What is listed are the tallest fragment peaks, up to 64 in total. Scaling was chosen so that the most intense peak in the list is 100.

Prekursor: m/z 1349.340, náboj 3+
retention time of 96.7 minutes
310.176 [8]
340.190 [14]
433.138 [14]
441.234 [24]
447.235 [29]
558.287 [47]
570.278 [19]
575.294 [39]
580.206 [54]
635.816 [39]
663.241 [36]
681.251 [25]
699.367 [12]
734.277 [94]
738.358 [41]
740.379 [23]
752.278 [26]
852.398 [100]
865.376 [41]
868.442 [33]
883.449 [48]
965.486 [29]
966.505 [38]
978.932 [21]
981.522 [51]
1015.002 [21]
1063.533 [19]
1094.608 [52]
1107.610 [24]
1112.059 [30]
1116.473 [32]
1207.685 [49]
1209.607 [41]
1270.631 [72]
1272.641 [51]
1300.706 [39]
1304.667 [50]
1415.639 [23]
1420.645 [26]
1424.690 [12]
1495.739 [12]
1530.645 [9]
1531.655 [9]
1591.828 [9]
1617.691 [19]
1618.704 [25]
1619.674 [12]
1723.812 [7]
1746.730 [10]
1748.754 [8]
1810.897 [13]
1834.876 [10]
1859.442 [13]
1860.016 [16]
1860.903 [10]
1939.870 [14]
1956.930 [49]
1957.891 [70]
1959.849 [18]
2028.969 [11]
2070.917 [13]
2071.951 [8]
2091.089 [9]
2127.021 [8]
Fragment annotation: y2 310.176, y3 447.235, y4 575.294, y5 738.358, y6 852.398, y7 965.486, y8 1116.473, y11 1415.639, y12 1530.645, y13 1617.691, y14 1746.730, y16^2 978.932, b10 1094.608, b11 1207.685, internal PTLE 441.234, internal PTLEE 570.278, y12 iso1 1531.655, y13 iso1 1618.704
Best match: IIPTLEEGLQLPSPTATSQLPLESDAVEC(triox)LNYQHYK
Conf.: low
Neutral mass: 4044.998 Da

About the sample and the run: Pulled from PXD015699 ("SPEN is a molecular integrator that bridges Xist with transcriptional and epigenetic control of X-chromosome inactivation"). The sample analysed here came from Mus musculus. The sample: material: nuclear extract; extract: GFP-trap immunoprecipitate. Proteolytic enzyme: trypsin. Mass spectrometer: Q Exactive HF-X. Fragmentation method: HCD.